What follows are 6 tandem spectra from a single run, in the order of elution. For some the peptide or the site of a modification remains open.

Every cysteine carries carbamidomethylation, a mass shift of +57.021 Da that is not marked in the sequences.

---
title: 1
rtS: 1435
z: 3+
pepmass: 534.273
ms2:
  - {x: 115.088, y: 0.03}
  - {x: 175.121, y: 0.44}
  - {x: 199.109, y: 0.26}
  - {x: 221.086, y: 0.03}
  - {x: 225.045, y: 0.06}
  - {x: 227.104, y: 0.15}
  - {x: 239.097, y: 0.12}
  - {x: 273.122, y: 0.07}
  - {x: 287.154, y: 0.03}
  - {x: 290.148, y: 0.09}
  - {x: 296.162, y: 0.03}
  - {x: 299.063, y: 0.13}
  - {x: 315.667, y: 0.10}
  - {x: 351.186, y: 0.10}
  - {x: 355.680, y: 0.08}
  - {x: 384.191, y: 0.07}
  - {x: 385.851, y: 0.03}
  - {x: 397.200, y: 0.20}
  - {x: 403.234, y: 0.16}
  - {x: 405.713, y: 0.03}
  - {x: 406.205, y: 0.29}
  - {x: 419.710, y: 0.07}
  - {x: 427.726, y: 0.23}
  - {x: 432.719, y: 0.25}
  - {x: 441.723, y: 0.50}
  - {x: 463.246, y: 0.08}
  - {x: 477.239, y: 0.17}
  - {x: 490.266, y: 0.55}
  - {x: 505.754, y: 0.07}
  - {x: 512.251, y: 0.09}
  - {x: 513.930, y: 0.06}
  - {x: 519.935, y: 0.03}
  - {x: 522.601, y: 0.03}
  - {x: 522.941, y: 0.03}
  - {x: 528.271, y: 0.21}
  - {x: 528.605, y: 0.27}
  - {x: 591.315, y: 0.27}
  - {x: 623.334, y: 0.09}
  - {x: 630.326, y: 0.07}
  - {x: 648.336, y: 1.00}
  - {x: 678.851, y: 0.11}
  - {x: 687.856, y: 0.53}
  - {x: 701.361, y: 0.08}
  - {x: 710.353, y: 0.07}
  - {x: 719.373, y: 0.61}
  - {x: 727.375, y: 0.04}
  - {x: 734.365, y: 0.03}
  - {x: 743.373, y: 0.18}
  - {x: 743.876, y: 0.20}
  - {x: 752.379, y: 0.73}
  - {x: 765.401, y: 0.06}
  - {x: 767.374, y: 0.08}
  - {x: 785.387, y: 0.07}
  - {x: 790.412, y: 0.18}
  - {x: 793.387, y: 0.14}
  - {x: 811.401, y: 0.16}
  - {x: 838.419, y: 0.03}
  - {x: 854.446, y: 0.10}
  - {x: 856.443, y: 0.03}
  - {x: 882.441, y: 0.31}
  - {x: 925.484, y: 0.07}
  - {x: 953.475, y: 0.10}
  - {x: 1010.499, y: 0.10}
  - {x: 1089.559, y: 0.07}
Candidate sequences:
1. PEERPTTAAGTSLDR (99%)
Identified fragments:
648.336,y6
752.379,y14²⁺
719.373,y7
490.266,y4
687.856,y13²⁺
441.723,b8²⁺
175.121,y1
882.441,b8
406.205,b7²⁺
528.605,prec-H2O³⁺ M+1
591.315,y5
199.109,a2
432.719,b8-H2O²⁺
528.271,prec-H2O³⁺
743.876,y14-H2O²⁺ M+1
397.200,b7-H2O²⁺
743.373,y14-H2O²⁺
790.412,y8
477.239,b9²⁺
403.234,y3
811.401,b7
227.104,b2
793.387,b7-H2O
678.851,y13-H2O²⁺
351.186,y7-H2O²⁺
953.475,b9
1010.499,b10
315.667,y6-H2O²⁺
854.446,a8
623.334,y12²⁺
290.148,y2
512.251,b4
701.361,y7-H2O
355.680,b6²⁺
1089.559,y11
925.484,a9
630.326,y6-H2O
505.754,b10²⁺
710.353,b6
273.122,y2-NH3
287.154,y5-H2O²⁺
296.162,y5²⁺

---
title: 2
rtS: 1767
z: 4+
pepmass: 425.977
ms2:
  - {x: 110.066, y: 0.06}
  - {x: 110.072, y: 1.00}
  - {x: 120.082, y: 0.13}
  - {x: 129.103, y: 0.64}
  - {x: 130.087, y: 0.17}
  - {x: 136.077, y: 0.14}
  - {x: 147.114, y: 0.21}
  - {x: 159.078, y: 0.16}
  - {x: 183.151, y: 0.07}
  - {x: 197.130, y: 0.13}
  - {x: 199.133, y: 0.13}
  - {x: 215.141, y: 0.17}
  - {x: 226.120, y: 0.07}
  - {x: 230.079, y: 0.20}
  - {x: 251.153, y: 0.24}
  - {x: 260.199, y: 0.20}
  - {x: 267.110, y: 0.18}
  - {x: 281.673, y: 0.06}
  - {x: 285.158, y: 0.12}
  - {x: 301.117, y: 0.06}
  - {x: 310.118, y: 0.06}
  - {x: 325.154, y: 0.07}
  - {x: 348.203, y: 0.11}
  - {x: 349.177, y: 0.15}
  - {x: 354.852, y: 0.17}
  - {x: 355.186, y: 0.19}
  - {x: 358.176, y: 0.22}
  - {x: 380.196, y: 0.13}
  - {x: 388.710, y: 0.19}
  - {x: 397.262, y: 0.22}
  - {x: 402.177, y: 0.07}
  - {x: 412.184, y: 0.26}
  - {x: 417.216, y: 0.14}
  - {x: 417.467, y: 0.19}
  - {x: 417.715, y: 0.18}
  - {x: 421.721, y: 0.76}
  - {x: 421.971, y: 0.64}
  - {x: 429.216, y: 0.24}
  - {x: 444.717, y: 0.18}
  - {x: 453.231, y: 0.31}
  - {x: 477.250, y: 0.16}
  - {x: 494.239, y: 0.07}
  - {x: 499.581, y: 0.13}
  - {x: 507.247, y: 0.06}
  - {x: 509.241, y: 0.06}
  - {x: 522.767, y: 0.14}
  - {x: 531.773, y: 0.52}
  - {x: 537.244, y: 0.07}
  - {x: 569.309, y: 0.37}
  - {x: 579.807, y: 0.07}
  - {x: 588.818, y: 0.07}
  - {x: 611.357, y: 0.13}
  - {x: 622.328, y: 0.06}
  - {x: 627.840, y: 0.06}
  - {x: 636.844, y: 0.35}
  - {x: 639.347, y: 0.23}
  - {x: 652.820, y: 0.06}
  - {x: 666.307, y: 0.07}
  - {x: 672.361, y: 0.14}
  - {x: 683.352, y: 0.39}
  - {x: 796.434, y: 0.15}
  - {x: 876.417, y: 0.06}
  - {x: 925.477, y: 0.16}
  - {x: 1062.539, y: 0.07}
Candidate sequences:
1. KNDAPLHEINGDHLK (99%)
Identified fragments:
110.072,imm H
421.721,prec-NH3⁴⁺
421.971,prec-NH3⁴⁺ M+1
129.103,y1-H2O
531.773,y9²⁺
683.352,y6
569.309,y5
636.844,y11²⁺
453.231,b8²⁺
412.184,b4-NH3
429.216,b4
251.153,internal LH
639.347,b6
358.176,b3
397.262,y3
147.114,y1
230.079,internal ND
260.199,y2
355.186,y9³⁺ M+1
388.710,b7²⁺
267.110,internal HE
444.717,b8-NH3²⁺
354.852,y9³⁺
130.087,y1-NH3
925.477,y8
477.250,internal PLHE
796.434,y7
672.361,y12²⁺
522.767,y9-H2O²⁺
611.357,a6
199.133,y3²⁺
380.196,b7-NH3²⁺
285.158,y5²⁺
348.203,internal PLH
579.807,y10-NH3²⁺
1062.539,y9
494.239,internal HEIN
226.120,b2-NH3
310.118,internal GDH
509.241,b5-NH3
622.328,b6-NH3
627.840,y11-H2O²⁺
301.117,internal NDA
652.820,b12²⁺

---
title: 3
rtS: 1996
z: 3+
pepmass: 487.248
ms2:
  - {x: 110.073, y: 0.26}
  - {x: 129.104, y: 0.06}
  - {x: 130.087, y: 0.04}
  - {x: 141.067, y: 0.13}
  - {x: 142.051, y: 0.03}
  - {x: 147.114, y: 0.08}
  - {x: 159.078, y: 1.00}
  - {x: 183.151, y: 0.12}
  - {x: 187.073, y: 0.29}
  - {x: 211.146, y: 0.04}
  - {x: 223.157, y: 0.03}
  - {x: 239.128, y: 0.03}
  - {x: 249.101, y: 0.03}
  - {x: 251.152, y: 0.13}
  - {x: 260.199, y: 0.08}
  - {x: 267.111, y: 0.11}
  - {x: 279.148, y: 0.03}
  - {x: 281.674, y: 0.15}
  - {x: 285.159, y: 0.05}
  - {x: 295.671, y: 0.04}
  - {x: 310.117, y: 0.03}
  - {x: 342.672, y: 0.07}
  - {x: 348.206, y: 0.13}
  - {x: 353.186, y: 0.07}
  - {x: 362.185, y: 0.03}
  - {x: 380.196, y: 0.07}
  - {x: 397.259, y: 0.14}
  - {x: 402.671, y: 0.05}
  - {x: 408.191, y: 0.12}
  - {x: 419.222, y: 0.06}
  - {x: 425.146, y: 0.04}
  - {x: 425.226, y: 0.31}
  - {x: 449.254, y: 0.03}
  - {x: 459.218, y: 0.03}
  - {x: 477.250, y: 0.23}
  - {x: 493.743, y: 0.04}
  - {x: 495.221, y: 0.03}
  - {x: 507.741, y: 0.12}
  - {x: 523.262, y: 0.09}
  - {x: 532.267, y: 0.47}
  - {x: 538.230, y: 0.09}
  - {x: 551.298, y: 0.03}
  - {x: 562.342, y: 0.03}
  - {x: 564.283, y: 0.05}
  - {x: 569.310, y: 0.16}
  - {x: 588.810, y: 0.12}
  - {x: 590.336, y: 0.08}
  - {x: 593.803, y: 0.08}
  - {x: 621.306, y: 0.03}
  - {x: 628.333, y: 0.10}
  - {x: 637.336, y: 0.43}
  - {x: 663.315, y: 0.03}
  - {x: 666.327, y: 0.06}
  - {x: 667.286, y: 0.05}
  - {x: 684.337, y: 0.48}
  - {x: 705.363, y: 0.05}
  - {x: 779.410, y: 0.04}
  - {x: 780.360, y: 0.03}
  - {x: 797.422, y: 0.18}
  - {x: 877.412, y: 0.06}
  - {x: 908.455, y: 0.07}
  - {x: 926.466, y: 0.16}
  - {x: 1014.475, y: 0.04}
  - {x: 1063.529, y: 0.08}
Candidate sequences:
1. DAPLHEIN(deam)GDHLK (99%)
Identified fragments:
159.078,a2
684.337,y6
532.267,y9²⁺
637.336,y11²⁺
425.226,y11³⁺
187.073,b2
110.073,imm H
477.250,internal PLHE
797.422,y7
569.310,y5
926.466,y8
397.259,y3
251.152,internal LH
348.206,internal PLH
183.151,internal PL-CO
588.810,y10²⁺
267.111,internal HE
628.333,y11-H2O²⁺
523.262,y9-H2O²⁺
260.199,y2
147.114,y1
590.336,internal PLHEI
1063.529,y9
380.196,internal LHE
908.455,y8-H2O
342.672,y6²⁺
666.327,y6-H2O
129.104,y1-H2O
285.159,y5²⁺
705.363,internal PLHEIN(deam)
211.146,internal PL
130.087,y1-NH3
425.146,internal N(deam)GDH
779.410,y7-H2O
249.101,internal HE-H2O
362.185,internal LHE-H2O
495.221,internal HEIN(deam)
663.315,b6
223.157,internal LH-CO
310.117,internal GDH
551.298,y5-H2O

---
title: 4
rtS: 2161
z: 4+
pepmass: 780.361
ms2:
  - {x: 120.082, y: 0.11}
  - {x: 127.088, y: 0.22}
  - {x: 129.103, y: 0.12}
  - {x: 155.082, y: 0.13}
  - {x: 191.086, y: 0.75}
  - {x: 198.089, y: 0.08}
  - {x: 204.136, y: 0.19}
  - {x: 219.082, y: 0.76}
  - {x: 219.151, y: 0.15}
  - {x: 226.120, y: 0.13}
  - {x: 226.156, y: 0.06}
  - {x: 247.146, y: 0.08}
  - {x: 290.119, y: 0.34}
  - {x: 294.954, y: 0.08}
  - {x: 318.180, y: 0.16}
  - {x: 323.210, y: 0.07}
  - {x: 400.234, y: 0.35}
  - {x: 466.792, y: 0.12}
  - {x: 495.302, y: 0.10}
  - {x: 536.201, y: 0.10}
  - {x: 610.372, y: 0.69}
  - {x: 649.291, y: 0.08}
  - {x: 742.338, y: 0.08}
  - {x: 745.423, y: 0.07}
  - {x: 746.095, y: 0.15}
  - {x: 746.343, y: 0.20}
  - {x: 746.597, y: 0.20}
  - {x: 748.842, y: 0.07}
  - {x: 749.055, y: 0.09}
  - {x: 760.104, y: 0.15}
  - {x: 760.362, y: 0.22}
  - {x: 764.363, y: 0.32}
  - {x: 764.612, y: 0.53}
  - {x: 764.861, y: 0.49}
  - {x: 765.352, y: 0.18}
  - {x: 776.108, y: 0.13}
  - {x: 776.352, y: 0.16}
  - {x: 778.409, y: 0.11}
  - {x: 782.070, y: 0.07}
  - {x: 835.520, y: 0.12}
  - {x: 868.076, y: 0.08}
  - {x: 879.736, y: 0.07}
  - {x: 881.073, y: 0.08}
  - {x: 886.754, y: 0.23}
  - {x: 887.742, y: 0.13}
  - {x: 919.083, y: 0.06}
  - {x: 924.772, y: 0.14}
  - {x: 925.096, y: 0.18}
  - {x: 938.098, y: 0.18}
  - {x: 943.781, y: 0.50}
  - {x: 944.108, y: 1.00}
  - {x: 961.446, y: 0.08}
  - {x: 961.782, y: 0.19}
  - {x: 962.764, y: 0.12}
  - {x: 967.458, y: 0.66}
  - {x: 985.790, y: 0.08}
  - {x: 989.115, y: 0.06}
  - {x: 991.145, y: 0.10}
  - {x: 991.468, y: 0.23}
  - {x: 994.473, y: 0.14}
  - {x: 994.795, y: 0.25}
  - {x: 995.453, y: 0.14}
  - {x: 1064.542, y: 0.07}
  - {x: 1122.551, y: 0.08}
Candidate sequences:
1. M(ox)AAGNGNEDDCWNGKGKSRYLFAVTGNGL (90%)
Identified fragments:
944.108,y26³⁺ M+1
219.082,b2
191.086,a2
967.458,y27³⁺
764.612,prec-CH4SO⁴⁺ M+1
943.781,y26³⁺
764.861,prec-CH4SO⁴⁺ M+2
290.119,b3
764.363,prec-CH4SO⁴⁺
886.754,y24³⁺
776.352,prec-NH3⁴⁺ M+1
924.772,y25³⁺
226.120,b3-CH4SO
155.082,b2-CH4SO
776.108,prec-NH3⁴⁺
120.082,imm F
778.409,y8
991.145,y28³⁺
1064.542,y19²⁺

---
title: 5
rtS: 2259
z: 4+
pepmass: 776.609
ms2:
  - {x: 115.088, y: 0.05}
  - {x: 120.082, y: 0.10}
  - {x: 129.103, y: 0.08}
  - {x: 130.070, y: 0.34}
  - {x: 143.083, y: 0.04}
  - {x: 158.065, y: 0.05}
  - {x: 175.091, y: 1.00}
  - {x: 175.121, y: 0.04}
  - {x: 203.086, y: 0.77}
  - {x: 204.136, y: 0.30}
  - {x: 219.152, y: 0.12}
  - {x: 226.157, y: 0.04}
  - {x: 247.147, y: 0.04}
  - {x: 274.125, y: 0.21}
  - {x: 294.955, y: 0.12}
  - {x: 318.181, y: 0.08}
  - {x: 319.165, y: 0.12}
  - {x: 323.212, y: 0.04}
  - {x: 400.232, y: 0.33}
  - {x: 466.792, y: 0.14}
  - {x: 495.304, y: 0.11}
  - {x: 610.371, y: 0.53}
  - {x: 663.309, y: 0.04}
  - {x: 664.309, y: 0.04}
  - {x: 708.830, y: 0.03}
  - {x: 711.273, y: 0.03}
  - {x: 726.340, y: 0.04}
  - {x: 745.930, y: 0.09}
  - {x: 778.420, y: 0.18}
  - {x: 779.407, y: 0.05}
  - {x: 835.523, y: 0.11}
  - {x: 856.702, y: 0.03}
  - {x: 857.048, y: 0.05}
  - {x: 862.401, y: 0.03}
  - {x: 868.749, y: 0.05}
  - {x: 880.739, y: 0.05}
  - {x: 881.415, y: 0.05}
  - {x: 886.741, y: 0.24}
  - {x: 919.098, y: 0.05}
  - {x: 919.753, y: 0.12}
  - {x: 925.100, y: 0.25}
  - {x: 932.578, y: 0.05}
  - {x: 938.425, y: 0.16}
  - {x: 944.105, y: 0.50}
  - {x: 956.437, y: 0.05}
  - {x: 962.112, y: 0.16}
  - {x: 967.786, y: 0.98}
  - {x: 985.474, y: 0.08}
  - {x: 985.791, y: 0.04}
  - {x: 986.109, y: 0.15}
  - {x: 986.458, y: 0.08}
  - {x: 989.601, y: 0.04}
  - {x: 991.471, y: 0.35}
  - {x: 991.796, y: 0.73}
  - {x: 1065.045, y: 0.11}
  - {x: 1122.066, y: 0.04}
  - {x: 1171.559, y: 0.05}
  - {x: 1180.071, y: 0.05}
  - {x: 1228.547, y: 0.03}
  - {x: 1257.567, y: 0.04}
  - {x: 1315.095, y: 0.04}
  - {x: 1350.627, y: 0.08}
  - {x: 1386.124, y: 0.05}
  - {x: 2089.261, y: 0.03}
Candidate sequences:
1. MAAGNGNEDDCWN(deam)GKGKSRYLFAVTGNGL (60%)
2. MAAGNGNEDDCWNGKGKSRYLFAVTGN(deam)GL (20%)
3. MAAGN(deam)GNEDDCWNGKGKSRYLFAVTGNGL (5%)
Identified fragments for the first candidate:
175.091,a2
967.786,y27³⁺
203.086,b2
944.105,y26³⁺
991.471,y28³⁺
925.100,y25³⁺
274.125,b3
778.420,y8
1065.045,y19²⁺
120.082,imm F
115.088,internal AA-CO
1180.071,y21²⁺
1171.559,y21-NH3²⁺
143.083,internal AA
1228.547,b22-NH3²⁺

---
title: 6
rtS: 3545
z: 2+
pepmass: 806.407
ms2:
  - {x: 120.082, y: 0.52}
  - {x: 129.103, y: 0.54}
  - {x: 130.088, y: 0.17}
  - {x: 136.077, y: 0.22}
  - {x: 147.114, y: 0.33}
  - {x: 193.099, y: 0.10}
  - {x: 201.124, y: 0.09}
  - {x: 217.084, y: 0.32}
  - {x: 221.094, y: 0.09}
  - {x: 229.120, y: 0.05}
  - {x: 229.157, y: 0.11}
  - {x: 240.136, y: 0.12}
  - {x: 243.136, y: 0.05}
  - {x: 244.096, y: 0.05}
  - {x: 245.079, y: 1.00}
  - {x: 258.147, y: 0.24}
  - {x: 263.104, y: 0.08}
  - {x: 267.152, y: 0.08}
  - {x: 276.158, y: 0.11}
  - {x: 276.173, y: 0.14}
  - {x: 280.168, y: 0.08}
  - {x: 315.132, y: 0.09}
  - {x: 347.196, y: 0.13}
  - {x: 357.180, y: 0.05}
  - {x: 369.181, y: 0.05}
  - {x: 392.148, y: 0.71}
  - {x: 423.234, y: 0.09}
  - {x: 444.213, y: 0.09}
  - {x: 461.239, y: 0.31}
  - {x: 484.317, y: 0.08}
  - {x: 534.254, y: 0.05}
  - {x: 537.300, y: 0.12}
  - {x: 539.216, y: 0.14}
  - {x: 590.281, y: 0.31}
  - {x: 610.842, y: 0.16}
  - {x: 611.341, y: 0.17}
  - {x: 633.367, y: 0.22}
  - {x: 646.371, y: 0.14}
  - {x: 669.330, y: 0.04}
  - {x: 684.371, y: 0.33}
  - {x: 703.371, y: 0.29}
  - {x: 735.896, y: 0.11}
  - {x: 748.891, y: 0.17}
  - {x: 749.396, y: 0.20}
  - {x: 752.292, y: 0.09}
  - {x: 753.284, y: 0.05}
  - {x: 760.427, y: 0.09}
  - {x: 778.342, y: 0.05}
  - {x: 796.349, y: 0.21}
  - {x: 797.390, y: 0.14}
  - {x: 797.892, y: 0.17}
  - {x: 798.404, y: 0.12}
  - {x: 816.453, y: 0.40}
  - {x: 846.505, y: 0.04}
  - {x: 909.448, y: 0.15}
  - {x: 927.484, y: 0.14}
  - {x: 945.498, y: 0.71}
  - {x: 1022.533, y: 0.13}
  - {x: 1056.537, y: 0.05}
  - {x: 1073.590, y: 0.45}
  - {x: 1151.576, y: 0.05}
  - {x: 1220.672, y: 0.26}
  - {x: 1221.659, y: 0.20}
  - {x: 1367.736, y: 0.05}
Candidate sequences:
1. DEFFKELLENAEK (99%)
Identified fragments:
245.079,b2
945.498,y8
392.148,b3
129.103,y1-H2O
120.082,imm F
1073.590,y9
816.453,y7
147.114,y1
684.371,y11²⁺
217.084,a2
590.281,y5
461.239,y4
703.371,y6
1220.672,y10
258.147,y2-H2O
749.396,y12²⁺ M+1
611.341,y10²⁺ M+1
797.892,prec-NH3²⁺
748.891,y12²⁺
130.088,y1-NH3
610.842,y10²⁺
909.448,b7
276.173,internal FK
927.484,y8-H2O
539.216,b4
347.196,y3
1022.533,b8
537.300,y9²⁺
276.158,y2
315.132,internal ENA
444.213,y4-NH3
484.317,internal KELL
1151.576,b9
243.136,internal EL
357.180,internal LEN
778.342,b6-H2O
244.096,internal EN
1367.736,y11

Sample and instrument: This sample is of Homo sapiens origin. Acquired with HCD fragmentation.